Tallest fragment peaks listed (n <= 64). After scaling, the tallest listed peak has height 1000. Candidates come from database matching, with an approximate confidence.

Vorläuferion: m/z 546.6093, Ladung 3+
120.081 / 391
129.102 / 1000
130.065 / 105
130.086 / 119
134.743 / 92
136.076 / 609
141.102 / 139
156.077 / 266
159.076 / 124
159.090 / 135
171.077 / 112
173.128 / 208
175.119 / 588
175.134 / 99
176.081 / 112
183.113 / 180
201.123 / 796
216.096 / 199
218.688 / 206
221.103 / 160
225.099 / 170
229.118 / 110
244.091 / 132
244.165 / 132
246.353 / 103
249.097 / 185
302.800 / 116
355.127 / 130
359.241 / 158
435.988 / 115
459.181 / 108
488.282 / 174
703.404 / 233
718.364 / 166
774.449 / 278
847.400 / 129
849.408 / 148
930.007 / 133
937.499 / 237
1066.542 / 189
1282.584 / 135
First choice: ISQNEEYASKELAR, firm
Mods: none
Formula: C69H112N20O26
Calculated mass: 1636.8057 Da
Mass error: +0.2 ppm
Matched intensity: 47%
Bonds covered: 8 of 13
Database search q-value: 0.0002
Measured neutral mass: 1636.806 Da
Order not fixed by the main ion series: I1-S2, Q3-E5, S9-K10, L12-A13
Fragment annotation:
175.12,y1
359.24,y3
488.28,y4
703.40,y6
774.45,y7
937.50,y8
1066.54,y9
201.12,b2
183.11,b2-18
173.13,a2
159.08,int. AS
216.10,int. SQ
244.09,int. NE
459.18,int. SQNE
136.08,imm Y

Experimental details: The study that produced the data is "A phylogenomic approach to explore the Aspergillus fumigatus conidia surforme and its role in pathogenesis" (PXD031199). Digestion enzyme: trypsin. Mass spectrometer used: Q Exactive HF.